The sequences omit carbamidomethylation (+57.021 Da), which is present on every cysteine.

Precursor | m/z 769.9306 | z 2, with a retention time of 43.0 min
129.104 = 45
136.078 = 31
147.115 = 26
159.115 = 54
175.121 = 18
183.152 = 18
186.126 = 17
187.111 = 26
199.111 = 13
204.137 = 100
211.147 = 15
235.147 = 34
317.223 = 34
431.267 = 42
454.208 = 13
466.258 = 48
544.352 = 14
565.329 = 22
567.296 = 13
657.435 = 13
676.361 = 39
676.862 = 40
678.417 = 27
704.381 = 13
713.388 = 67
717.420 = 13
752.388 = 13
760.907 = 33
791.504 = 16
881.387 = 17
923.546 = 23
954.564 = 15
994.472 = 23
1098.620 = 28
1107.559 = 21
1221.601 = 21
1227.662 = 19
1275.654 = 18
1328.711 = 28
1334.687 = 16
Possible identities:
- IPTEGSYILVGPHR, 99%
Modifications: none
Theoretical neutral mass: 1537.8253 Da
Intensity explained: 32%
Cleavages seen: 9 of 13
Observed mass: 1537.847 Da
Order not shown by the fragments: T3-E4, G5-S6, G11-H13
Assignments:
* 136.078 = Y immonium
* 175.121 = y1
* 183.152 = a2
* 211.147 = b2
* 466.258 = y4
* 565.329 = y5
* 678.417 = y6
* 704.381 = y13-18^2
* 713.388 = y13^2
* 791.504 = y7
* 954.564 = y8
* 1098.620 = y10
* 1328.711 = y12

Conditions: Sample details: material: bacterial cells; medium: meat simulation medium; time: exponential growth phase. The sample was digested using trypsin. Acquisition: HCD on Q Exactive HF-X.